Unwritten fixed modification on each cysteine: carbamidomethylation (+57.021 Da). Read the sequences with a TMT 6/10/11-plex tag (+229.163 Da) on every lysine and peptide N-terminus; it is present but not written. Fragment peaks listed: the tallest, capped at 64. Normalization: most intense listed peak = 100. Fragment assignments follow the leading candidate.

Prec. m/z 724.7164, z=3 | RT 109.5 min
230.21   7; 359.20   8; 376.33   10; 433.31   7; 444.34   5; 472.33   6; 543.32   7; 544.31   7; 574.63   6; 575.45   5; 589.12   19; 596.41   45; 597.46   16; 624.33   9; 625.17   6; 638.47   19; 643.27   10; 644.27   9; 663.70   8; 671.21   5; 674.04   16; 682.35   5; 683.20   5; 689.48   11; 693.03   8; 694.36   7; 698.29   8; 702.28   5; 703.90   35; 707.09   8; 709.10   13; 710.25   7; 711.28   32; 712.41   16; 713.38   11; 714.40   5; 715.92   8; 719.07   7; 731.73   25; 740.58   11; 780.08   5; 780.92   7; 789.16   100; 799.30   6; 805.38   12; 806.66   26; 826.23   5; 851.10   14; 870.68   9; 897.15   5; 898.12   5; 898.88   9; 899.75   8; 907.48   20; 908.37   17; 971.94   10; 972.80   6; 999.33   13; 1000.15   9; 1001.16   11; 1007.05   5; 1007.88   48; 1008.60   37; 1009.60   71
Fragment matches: no ion series assigned
Likeliest peptide: no reliable match

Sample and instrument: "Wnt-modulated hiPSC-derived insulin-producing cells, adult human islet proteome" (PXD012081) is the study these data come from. Taxon: Homo sapiens. Experimental condition: run type: fraction series; material: hiPSC-derived pancreatic endocrine cells and adult pancreatic islets (mixed in TMT pool); extract: basic pH reversed-phase peptide fraction. Protein digestion was performed with trypsin. The instrument in this experiment was Orbitrap Fusion; ions were fragmented by CID. Fragment masses are of low resolution, good to about 0.5 m/z.